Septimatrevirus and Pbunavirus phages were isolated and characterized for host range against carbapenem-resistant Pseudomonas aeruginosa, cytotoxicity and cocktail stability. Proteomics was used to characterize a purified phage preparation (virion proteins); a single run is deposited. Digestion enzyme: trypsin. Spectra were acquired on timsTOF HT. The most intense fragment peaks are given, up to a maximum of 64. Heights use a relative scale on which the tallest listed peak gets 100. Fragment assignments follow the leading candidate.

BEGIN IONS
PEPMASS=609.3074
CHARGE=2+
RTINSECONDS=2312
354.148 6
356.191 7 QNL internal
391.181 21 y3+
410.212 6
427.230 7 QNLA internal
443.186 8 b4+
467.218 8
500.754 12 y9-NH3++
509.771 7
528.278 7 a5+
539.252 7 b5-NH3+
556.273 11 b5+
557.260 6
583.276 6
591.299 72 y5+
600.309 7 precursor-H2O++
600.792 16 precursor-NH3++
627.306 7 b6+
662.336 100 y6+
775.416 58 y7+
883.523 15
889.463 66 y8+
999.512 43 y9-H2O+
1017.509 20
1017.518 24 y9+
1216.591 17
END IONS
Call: AEQNLASIDEK - 99%
Modified residues: none
Chemical formula: C50H84N14O21
Precursor mass error: +5.5 ppm
Order not fixed by the main ion series: A1-E2, S7-I8, D9-K11